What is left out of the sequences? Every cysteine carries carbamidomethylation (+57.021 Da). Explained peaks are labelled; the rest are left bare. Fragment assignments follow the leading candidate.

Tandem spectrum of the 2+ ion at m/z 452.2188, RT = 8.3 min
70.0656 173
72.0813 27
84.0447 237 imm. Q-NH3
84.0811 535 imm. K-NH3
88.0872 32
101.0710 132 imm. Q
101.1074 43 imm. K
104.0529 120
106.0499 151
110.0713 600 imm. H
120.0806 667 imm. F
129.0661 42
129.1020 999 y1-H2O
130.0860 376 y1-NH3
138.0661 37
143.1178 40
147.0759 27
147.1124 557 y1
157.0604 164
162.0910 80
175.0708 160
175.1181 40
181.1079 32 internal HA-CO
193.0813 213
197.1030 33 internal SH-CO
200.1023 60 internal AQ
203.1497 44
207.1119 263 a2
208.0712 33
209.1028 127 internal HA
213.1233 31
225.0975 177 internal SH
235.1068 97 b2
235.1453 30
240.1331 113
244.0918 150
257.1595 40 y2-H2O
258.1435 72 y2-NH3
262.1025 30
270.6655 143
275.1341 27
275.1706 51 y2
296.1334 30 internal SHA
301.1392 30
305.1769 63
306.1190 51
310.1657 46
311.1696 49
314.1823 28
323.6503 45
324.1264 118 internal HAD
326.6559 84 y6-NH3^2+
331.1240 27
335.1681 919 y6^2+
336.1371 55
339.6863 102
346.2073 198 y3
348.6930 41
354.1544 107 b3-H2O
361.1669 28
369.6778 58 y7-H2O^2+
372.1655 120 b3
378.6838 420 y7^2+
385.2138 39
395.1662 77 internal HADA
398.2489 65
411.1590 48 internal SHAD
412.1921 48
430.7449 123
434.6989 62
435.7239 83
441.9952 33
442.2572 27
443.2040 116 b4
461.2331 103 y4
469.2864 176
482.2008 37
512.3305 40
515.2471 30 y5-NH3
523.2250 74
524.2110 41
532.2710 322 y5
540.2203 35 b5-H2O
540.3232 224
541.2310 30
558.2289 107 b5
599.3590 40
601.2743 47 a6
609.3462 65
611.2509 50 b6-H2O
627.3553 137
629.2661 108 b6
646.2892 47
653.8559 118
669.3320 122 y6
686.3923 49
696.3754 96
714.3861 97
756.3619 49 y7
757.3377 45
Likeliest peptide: FSHADAQK (secure, 99%)
Elemental formula: C39H58N12O13
Mass error: -1.8 ppm
Matched intensity: 66%
Protein match: Zinc finger protein 638 (ZNF638, Q14966)
Taxon: Homo sapiens

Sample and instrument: The specimen is from Homo sapiens. Experimental condition: strain: K562; treatment: none (nuclear proteome); extract: nuclear extract, FASP digest; method: label-free, SAX fractionation; fraction: SAX pH 11. Protease: trypsin. The technique used to fragment the peptides was HCD.